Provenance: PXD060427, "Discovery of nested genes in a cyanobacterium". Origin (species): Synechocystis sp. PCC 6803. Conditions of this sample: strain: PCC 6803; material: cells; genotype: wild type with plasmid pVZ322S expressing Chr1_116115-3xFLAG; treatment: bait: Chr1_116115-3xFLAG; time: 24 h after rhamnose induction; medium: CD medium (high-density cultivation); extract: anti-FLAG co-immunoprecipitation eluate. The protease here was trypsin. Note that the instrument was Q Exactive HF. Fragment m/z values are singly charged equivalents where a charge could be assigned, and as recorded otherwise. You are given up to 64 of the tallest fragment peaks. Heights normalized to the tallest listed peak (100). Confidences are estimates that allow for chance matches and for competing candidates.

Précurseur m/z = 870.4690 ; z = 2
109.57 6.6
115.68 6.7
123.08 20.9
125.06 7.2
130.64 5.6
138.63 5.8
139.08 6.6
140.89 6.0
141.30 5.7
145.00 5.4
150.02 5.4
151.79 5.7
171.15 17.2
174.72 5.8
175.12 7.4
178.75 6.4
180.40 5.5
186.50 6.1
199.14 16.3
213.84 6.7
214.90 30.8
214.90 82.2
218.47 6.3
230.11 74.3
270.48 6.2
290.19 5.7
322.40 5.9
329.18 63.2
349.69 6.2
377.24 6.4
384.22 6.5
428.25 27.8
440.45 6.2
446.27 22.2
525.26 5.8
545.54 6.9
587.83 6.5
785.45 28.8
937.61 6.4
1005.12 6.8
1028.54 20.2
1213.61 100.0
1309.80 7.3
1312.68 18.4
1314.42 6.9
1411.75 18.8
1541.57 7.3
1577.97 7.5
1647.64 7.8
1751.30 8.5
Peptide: TQVVVGQNEPIESALR
Probability: 0.99
Modified residues: none
Molecular formula: C74H126N22O26
Precursor error: +1.2 ppm
Protein: Small ribosomal subunit protein bS21 (rpsU, P48949)
Residues: 2-17
Taxon: Synechocystis sp.
Peak labels: 175.12 (y1) | 446.27 (y4) | 785.45 (y7) | 1028.54 (y9) | 1213.61 (y11) | 1312.68 (y12) | 1411.75 (y13) | 230.11 (b2) | 329.18 (b3) | 428.25 (b4) | 171.15 (VV-CO internal) | 199.14 (VV internal) | 384.22 (VVGQ internal)